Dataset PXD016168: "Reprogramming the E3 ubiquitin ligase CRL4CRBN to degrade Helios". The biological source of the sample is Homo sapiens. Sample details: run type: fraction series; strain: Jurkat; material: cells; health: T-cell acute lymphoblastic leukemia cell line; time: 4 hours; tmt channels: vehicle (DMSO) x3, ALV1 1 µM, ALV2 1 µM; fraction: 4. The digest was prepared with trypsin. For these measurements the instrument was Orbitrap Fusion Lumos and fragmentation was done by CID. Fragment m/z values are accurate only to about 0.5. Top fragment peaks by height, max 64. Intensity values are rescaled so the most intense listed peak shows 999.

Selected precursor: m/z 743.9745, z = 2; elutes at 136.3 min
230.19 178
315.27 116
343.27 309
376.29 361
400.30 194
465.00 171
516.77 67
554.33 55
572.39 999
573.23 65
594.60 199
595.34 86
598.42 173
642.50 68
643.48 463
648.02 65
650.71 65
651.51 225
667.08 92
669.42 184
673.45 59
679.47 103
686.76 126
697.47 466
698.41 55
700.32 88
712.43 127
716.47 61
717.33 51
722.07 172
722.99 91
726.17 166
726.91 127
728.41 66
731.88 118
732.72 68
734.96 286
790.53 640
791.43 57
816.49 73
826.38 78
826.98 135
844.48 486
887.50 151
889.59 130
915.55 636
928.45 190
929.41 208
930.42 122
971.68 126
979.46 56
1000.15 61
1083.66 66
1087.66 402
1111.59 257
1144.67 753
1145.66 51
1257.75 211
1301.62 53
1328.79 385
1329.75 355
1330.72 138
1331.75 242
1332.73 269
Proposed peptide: [TMT6plex]-LGPTVFAPVK[TMT6plex] 99%
Modified residues: a TMT 6/10/11-plex tag on the N-terminus and a TMT 6/10/11-plex tag on K10; Chemical formula: C66[13C]8H121N13[15N]2O16; Calculated monoisotopic mass: 1485.9325 Da; Share of listed intensity explained: 59%; Cleavages seen: 7 of 9; Neutral mass: 1485.934 Da
Peak assignments:
230.19 178 unknown
315.27 116 a1
343.27 309 b1
376.29 361 y1
400.30 194 b2
465.00 171 unknown
516.77 67 unknown
554.33 55 y3-H2O
572.39 999 y3
573.23 65 y3 isotope
594.60 199 unknown
595.34 86 unknown
598.42 173 b4
642.50 68 unknown
643.48 463 y4
648.02 65 unknown
650.71 65 unknown
651.51 225 unknown
667.08 92 unknown
669.42 184 a5
673.45 59 unknown
679.47 103 b5-H2O
686.76 126 unknown
697.47 466 b5
698.41 55 b5 isotope
700.32 88 unknown
712.43 127 unknown
716.47 61 unknown
717.33 51 unknown
722.07 172 unknown
722.99 91 unknown
726.17 166 unknown
726.91 127 unknown
728.41 66 unknown
731.88 118 unknown
732.72 68 unknown
734.96 286 prec-H2O++
790.53 640 y5
791.43 57 y5 isotope
816.49 73 a6
826.38 78 b6-H2O
826.98 135 unknown
844.48 486 b6
887.50 151 unknown
889.59 130 y6
915.55 636 b7
928.45 190 unknown
929.41 208 unknown
930.42 122 unknown
971.68 126 unknown
979.46 56 unknown
1000.15 61 unknown
1083.66 66 a9
1087.66 402 y8
1111.59 257 b9
1144.67 753 y9
1145.66 51 y9 isotope
1257.75 211 unknown
1301.62 53 unknown
1328.79 385 unknown
1329.75 355 unknown
1330.72 138 unknown
1331.75 242 unknown
1332.73 269 unknown